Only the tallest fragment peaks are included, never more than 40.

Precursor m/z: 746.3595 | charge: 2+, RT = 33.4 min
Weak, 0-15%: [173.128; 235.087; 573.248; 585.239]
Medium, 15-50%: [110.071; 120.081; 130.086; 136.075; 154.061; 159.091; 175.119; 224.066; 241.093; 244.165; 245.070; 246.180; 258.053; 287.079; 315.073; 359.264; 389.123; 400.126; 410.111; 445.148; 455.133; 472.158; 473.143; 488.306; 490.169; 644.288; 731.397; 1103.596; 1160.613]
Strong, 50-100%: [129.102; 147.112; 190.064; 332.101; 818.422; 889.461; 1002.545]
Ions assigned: {"129.102": "y1-H2O", "130.086": "y1-NH3", "147.112": "y1", "190.064": "a1", "246.180": "y2", "315.073": "b2-NH3", "332.101": "b2", "359.264": "y3", "389.123": "b3", "472.158": "b4-H2O", "473.143": "b4-NH3", "488.306": "y4", "490.169": "b4", "585.239": "b5-H2O", "731.397": "y6", "818.422": "y7", "889.461": "y8", "1002.545": "y9", "1103.596": "y10", "1160.613": "y11"}
Shortlist:
  (cam)-C(cam)NGTLASNEELVK, probability 0.70
  something else, probability 0.30
Precursor neutral mass: 1490.704 Da

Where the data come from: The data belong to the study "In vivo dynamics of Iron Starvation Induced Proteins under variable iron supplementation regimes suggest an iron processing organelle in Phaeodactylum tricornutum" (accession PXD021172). Origin (species): Phaeodactylum tricornutum. Conditions of this sample: material: cells. The digesting enzyme was trypsin. What were the spectra measured on? Q Exactive Plus.